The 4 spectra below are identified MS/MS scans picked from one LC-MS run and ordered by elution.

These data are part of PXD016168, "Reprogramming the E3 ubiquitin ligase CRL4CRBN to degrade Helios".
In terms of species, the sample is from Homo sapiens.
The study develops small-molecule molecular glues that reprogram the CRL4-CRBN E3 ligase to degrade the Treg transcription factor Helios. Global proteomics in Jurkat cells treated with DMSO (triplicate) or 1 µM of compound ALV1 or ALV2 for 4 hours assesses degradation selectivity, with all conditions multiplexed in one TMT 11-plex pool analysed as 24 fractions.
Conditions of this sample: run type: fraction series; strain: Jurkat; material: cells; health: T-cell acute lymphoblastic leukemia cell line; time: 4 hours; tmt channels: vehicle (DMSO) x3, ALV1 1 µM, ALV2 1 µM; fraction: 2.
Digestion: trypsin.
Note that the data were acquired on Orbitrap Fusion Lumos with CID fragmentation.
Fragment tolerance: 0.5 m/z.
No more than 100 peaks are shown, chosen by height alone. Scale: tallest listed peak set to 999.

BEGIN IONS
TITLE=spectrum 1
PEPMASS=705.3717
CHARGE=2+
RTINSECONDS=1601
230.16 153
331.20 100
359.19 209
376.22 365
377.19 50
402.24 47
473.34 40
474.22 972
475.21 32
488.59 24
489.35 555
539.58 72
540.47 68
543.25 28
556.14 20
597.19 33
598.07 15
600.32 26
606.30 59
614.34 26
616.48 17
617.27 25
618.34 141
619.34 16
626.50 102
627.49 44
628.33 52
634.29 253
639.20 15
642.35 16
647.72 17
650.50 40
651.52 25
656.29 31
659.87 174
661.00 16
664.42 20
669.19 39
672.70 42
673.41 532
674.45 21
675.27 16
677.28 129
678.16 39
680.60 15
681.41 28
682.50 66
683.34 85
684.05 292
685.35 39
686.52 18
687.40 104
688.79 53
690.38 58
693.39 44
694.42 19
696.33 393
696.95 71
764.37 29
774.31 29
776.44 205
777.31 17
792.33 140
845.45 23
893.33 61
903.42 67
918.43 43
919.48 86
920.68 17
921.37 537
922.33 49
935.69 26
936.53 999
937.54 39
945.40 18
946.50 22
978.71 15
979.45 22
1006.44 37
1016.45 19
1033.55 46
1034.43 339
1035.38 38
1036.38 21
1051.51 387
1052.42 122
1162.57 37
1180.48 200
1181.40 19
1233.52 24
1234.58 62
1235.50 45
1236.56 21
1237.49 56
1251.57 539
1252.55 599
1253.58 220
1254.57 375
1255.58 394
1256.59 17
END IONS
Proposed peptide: (tmt)-EDC(cam)ASELK(tmt) [99%]
Monoisotopic mass: 1408.7274 Da
Bond coverage: 6 of 7
Residues the ladder does not order: A4-S5
Annotated peaks: 376.22 is y(1), 489.35 is y(2), 618.34 is y(3), 776.44 is y(5), 936.53 is y(6), 1051.51 is y(7), 359.19 is b(1), 474.22 is b(2), 634.29 is b(3), 792.33 is b(5), 921.37 is b(6), 1034.43 is b(7), 600.32 is y(3)-H2O, 687.40 is y(4)-H2O, 918.43 is y(6)-H2O, 919.48 is y(6)-NH3, 1033.55 is y(7)-H2O, 774.31 is b(5)-H2O, 903.42 is b(6)-H2O, 1016.45 is b(7)-H2O, 331.20 is a(1), 606.30 is a(3), 677.28 is a(4), 764.37 is a(5), 893.33 is a(6), 1006.44 is a(7), 696.33 is precursor-H2O^2, 377.19 is y(1) 13C, 475.21 is b(2) 13C, 619.34 is y(3) 13C, 777.31 is y(5) 13C, 922.33 is b(6) 13C, 937.54 is y(6) 13C, 1035.38 is b(7) 13C, 1052.42 is y(7) 13C

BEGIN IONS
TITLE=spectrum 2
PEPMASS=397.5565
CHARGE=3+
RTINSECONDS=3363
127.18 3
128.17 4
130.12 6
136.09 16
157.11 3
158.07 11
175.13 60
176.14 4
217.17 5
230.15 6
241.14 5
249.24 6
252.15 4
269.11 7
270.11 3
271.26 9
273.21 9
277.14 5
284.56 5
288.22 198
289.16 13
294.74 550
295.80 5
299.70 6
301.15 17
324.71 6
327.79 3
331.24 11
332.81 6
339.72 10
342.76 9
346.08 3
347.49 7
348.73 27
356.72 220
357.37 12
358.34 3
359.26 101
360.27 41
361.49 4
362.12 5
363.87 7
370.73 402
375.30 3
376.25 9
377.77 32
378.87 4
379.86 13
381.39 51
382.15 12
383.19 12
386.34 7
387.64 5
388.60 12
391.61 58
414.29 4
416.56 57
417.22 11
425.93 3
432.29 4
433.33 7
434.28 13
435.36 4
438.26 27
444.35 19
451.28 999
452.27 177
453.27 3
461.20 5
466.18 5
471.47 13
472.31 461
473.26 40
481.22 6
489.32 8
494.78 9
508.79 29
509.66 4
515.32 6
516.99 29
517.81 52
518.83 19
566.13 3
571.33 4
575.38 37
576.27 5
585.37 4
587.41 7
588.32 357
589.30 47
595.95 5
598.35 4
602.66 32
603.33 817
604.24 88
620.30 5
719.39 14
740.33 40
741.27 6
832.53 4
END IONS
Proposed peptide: (tmt)-ELMHYLR [99%]
Monoisotopic mass: 1189.6481 Da
Bond coverage: 6 of 6
Residues the ladder does not order: none
Annotated peaks: 175.13 is y(1), 288.22 is y(2), 451.28 is y(3), 588.32 is y(4), 294.74 is y(4)^2, 359.26 is b(1), 472.31 is b(2), 603.33 is b(3), 740.33 is b(4), 370.73 is b(4)^2, 508.79 is b(6)^2, 575.38 is a(3), 391.61 is precursor-H2O^3, 473.26 is b(2) 13C, 589.30 is y(4) 13C, 604.24 is b(3) 13C, 741.27 is b(4) 13C

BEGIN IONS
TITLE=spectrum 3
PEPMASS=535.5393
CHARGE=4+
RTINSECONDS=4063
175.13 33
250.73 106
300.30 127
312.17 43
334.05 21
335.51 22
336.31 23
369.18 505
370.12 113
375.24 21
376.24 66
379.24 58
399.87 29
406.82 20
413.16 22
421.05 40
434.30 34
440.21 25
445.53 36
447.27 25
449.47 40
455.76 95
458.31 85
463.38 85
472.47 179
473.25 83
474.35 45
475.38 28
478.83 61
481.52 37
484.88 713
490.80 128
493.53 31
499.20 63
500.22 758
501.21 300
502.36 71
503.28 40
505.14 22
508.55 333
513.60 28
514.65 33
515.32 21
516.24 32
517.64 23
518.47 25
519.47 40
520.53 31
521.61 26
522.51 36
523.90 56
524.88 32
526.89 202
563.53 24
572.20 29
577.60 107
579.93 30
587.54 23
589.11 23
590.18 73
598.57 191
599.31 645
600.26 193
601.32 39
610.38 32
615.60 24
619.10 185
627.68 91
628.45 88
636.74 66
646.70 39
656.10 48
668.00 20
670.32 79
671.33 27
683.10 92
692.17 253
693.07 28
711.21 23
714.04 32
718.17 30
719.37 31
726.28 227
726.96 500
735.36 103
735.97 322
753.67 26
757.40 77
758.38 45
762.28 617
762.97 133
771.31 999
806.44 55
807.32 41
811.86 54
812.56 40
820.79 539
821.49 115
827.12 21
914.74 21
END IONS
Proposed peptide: (tmt)-LATGFSHPLTQSAVMGHR [99%]
Monoisotopic mass: 2138.1258 Da
Bond coverage: 13 of 17
Residues the ladder does not order: L1-T3, G4-F5, P8-L9
Annotated peaks: 175.13 is y(1), 312.17 is y(2), 369.18 is y(3), 500.22 is y(4), 250.73 is y(4)^2, 599.31 is y(5), 300.30 is y(5)^2, 670.32 is y(6), 757.40 is y(7), 515.32 is b(3), 719.37 is b(5), 806.44 is b(6), 472.47 is b(7)^2, 577.60 is b(9)^2, 627.68 is b(10)^2, 692.17 is b(11)^2, 735.36 is b(12)^2, 771.31 is b(13)^2, 820.79 is b(14)^2, 619.10 is b(10)-H2O^2, 683.10 is b(11)-H2O^2, 370.12 is y(3) 13C, 501.21 is y(4) 13C, 600.26 is y(5) 13C, 671.33 is y(6) 13C, 758.38 is y(7) 13C

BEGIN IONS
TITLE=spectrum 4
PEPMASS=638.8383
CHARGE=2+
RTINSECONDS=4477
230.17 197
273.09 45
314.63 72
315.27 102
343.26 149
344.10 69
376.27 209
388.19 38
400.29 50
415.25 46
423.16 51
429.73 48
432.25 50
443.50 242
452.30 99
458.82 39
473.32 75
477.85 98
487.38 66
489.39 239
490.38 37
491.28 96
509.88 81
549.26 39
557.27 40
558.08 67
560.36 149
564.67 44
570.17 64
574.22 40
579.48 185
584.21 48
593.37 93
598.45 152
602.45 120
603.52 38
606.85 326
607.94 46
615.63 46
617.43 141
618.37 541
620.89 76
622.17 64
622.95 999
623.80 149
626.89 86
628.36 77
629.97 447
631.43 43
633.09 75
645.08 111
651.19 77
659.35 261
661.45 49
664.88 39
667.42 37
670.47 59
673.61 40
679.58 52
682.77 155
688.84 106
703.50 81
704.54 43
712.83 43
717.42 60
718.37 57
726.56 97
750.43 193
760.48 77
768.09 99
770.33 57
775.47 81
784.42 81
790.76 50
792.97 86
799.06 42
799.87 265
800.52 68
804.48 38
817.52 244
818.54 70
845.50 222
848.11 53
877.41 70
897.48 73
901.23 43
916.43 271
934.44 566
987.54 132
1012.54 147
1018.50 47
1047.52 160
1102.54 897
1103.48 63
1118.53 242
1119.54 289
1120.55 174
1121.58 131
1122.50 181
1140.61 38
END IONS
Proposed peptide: (tmt)-IGC(cam)VWAADR [99%]
Monoisotopic mass: 1275.6597 Da
Bond coverage: 7 of 8
Residues the ladder does not order: none
Annotated peaks: 432.25 is y(4), 618.37 is y(5), 717.42 is y(6), 877.41 is y(7), 934.44 is y(8), 343.26 is b(1), 400.29 is b(2), 560.36 is b(3), 659.35 is b(4), 845.50 is b(5), 987.54 is b(7), 1102.54 is b(8), 273.09 is y(2)-NH3, 415.25 is y(4)-NH3, 315.27 is a(1), 631.43 is a(4), 916.43 is b(6) or y(8)-H2O, 629.97 is precursor-H2O^2, 1103.48 is b(8) 13C